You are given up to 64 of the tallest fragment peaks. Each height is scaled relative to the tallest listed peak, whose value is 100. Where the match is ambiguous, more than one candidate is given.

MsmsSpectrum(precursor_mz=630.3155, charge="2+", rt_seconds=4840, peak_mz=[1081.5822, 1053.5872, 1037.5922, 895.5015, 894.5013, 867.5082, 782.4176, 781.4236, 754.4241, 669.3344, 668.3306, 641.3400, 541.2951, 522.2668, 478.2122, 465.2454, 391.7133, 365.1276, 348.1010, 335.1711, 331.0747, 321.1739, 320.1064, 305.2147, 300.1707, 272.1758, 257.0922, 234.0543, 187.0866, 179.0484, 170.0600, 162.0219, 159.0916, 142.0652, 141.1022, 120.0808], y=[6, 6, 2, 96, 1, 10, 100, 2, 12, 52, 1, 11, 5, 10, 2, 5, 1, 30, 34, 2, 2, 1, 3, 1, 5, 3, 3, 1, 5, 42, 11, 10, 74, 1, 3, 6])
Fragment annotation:
ion	m/z
immonium F	120.08
immonium W	159.09
y1	179.05
internal-LW-CO	272.18
internal-LW	300.17
intact tag	305.21
y2	365.13
b1	465.25
y3	478.21
b2	522.27
a3	641.34
b3	669.33
a4	754.42
b4	782.42
a5	867.51
b5	895.50
a6	1053.59
b6	1081.58
Match: (+304.21)-C(+57.02)GFLLWC(+57.02) (confidence 0.99)
Elemental formula: C52[13C]7H87N11[15N]2O13S2
Precursor mass error: +0.1 ppm
Intensity explained: 84%
Species: Mus musculus
Peptide ends: one end was not made by the enzyme
Order not fixed by the main ion series: none

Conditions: The sample was obtained from Mus musculus. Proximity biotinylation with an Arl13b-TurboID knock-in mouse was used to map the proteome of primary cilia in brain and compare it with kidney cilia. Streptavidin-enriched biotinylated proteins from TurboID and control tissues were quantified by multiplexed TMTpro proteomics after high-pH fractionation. Experimental condition: extract: streptavidin-enriched biotinylated proteins; fraction: fraction 11. Protein cleavage by trypsin. MS2 fragmentation method: HCD.